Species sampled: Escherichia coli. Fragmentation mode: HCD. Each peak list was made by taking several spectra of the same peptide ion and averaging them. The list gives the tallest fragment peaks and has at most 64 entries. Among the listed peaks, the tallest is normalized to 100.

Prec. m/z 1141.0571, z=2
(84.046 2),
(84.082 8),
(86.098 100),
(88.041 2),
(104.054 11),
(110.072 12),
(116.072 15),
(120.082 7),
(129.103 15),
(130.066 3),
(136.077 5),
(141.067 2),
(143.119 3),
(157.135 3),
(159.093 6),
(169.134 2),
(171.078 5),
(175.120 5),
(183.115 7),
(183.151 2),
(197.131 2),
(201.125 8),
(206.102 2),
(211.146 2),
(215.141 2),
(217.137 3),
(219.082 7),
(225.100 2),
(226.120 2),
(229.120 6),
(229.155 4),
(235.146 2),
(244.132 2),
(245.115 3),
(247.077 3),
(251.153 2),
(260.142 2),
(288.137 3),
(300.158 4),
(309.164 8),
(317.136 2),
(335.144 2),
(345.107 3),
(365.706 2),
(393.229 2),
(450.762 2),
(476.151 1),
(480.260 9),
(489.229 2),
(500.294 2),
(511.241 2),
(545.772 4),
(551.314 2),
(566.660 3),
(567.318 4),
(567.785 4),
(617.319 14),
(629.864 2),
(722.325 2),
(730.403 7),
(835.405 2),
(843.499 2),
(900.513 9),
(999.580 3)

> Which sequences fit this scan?
1) LDM[Oxidation]DNDFKTWVGIIHSFAR: strong
2) LDMDNDFKTW[Oxidation]VGIIHSFAR: very weak
The doubt is over which residue is modified.

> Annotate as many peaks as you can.
mz,ion
175.120,y1 +R
393.229,y3 +FA
480.260,y4 +S
617.319,y5 +H
730.403,y6 +I
900.513,y8 +GI
999.580,y9 +V
500.294,y9 2+
229.120,b2 +LD
201.125,a2
225.100,internal HS
251.153,internal IH
260.142,internal TW-CO
288.137,internal TW
345.107,internal DND
84.082,imm(K-NH3)
86.098,imm(L/I)
88.041,imm(D)
104.054,imm(M)
110.072,imm(H)
120.082,imm(F)
159.093,imm(W)

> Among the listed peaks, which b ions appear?
b2.

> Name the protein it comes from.
RepFIB replication protein A (repB, Q57154), residues 75 to 93.

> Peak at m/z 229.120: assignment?
m/z 229.120 represents b2, namely the first 2 residues (LD), charge 1+.

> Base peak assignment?
That peak, m/z 86.098, is imm(L/I): the immonium ion of leucine or isoleucine.